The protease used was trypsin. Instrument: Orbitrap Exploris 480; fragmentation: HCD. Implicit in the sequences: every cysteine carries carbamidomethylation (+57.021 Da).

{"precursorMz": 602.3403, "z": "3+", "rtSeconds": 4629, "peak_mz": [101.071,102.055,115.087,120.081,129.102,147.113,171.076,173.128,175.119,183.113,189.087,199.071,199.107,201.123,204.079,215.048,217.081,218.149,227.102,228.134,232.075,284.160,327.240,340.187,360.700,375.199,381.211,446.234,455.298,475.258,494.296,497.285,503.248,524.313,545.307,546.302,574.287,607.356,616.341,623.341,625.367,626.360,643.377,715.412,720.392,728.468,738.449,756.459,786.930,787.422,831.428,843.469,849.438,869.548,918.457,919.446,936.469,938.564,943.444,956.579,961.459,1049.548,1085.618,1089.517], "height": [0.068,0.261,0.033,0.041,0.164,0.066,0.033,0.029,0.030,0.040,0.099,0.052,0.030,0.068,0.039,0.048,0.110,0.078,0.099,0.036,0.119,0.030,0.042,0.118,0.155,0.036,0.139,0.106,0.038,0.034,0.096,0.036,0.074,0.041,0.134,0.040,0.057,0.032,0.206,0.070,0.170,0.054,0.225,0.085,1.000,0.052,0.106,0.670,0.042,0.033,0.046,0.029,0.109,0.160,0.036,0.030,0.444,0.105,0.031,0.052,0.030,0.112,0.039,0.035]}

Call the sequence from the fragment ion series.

The precursor m/z of 602.3403 at charge 3+ translates to a neutral mass of 1803.999 Da.

y series from the C-terminal end, starting value H2O + H+ (19.018):
y1 147.113: +128.095 = K
y2 218.149: +71.036 = A
y3 381.211: +163.062 = Y
y4 494.296: +113.085 = L/I
y5 623.341: +129.045 = E
y6 720.392: +97.051 = P
y7 849.438: +129.046 = E
y8 936.469: +87.031 = S
y9 1049.548: +113.079 = L/I
The whole peptide (MH+) lies 755.46 above the last y ion, matching an unassigned stretch

Starting from a proton (1.007), the b series reads from the N-terminus:
b 327.240: +326.233 = an unassigned stretch
b 455.298: +128.058 = Q
b 643.377: +188.079 = tentatively G + M, or S + T, order unknown
b 756.459: +113.082 = L/I
b 869.548: +113.089 = L/I
b 956.579: +87.031 = S
b 1085.618: +129.039 = E

So far the sequence reads <gap 326.233>Q<gap 188.079>LLSEPELYAK, with masses in place of the unread parts. Mass does not tell L from I, so L stands for either.

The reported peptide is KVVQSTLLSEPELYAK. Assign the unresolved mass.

KVV accounts for the 326.233 gap (calc. 326.232).
ST accounts for the 188.079 gap (calc. 188.080).
Peptide mass: 1803.998 Da (calculated).

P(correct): 99%
Peak identities:
m/z 147.113: y1
m/z 218.149: y2
m/z 381.211: y3
m/z 494.296: y4
m/z 623.341: y5
m/z 720.392: y6
m/z 360.700: y6²⁺
m/z 849.438: y7
m/z 936.469: y8
m/z 1049.548: y9
m/z 327.240: b3
m/z 455.298: b4
m/z 643.377: b6
m/z 756.459: b7
m/z 869.548: b8
m/z 956.579: b9
m/z 1085.618: b10
m/z 129.102: y1-H2O
m/z 201.123: y2-NH3
m/z 831.428: y7-H2O
m/z 918.457: y8-H2O
m/z 919.446: y8-NH3
m/z 524.313: b5-H2O
m/z 625.367: b6-H2O
m/z 738.449: b7-H2O
m/z 938.564: b9-H2O
m/z 728.468: a7
m/z 171.076: int(ST-H2O)
m/z 189.087: int(ST)
m/z 199.071: int(SE-H2O)
m/z 199.107: int(EP-CO)
m/z 217.081: int(SE)
m/z 227.102: int(EP)
m/z 228.134: int(VQ)
m/z 340.187: int(PEL)
m/z 503.248: int(PELY)
m/z 574.287: int(PELYA)
m/z 101.071: Imm-Q
m/z 102.055: Imm-E
Likely also present: ACFLRDPTQVAVAAER [z=3] - y1 175.119, b2 232.075, y3 375.199, y4 446.234, y5 545.307, y6 616.341, y7 715.412, y8 843.469, b8 961.459, b9 1089.517